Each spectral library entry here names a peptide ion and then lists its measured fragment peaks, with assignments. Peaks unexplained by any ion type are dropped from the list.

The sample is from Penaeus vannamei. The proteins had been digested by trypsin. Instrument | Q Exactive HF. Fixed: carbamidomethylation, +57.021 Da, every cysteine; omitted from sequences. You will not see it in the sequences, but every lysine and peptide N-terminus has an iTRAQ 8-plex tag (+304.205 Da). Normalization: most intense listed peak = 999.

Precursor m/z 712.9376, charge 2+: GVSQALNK
362.23	453 [b1]
433.31	227 [a2]
451.31	999 [y1]
461.30	321 [b2]
548.33	157 [b3]
565.36	377 [y2]
676.39	205 [b4]
704.42	140 [parent-17^2]
747.42	245 [b5]
964.57	138 [y6]
974.55	152 [b7]
975.55	158 [b7 isotope]
Reliability: 0.99

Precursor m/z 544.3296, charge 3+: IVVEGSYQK
102.06	176 [immonium E]
136.08	999 [immonium Y]
418.29	799 [b1]
433.30	267 [y1-18]
451.32	829 [y1]
517.36	751 [b2]
562.35	310 [y2-17]
579.37	222 [y2]
616.43	311 [b3]
745.48	145 [b4]
871.52	186 [b6-18]
Reliability: 0.90

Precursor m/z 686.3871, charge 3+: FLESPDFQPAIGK
101.07	202 [immonium Q]
141.10	356 [int. PA-28]
157.10	90 [int. SP-28]
169.10	648 [int. PA]
185.09	97 [int. SP]
213.09	379 [int. PD]
276.13	116 [int. FQ]
282.18	90 [int. PAI]
300.12	105 [int. SPD]
360.15	96 [int. PDF]
395.26	265 [y5^2]
451.32	807 [y1]
508.34	999 [y2]
565.36	346 [b2]
621.42	530 [y3]
692.46	185 [y4]
694.40	503 [b3]
763.43	148 [b4-18]
781.44	553 [b4]
789.51	759 [y5]
993.52	717 [b6]
1140.59	196 [b7]
1268.64	202 [b8]
Reliability: 0.99

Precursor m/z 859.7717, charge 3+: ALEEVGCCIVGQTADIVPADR
133.04	209 [immonium C(cam)]
157.10	56 [int. VG]
175.12	418 [y1]
186.09	80 [int. GQ]
201.12	50 [int. EV-28]
229.12	84 [int. EV]
230.11	48 [int. QT]
269.12	51 [int. GQT-18]
284.12	47 [int. PAD]
287.13	52 [int. GQT]
376.25	230 [b1]
441.21	129 [y4-17]
458.24	999 [y4]
489.33	125 [b2]
557.30	303 [y5]
618.38	140 [b3]
670.39	240 [y6]
747.42	394 [b4]
785.42	211 [y7]
846.49	310 [b5]
856.45	226 [y8]
903.51	160 [b6]
957.50	197 [y9]
1063.54	124 [b7]
1124.56	54 [y11-18]
1125.56	55 [y11-18 isotope]
1142.58	331 [y11]
1223.57	201 [b8]
1241.65	141 [y12]
1336.65	119 [b9]
1435.72	103 [b10]
Reliability: 0.99

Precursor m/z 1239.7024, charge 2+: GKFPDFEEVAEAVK
362.23	117 [b1]
451.32	999 [y1]
550.38	241 [y2]
621.42	277 [y3]
715.40	76 [b7^2]
750.46	82 [y4]
766.54	93 [a2]
779.92	246 [b8^2]
794.53	347 [b2]
821.50	140 [y5]
829.45	231 [b9^2]
864.97	165 [b10^2]
913.60	172 [a3]
929.49	215 [b11^2]
941.60	402 [b3]
965.01	224 [b12^2]
1014.54	65 [b13^2]
1153.68	290 [b5]
1325.72	112 [y9]
1537.80	150 [y11]
1558.84	74 [b8]
1657.89	57 [b9]
1857.99	85 [b11]
1929.01	62 [b12]
2028.10	62 [b13]
Reliability: 0.99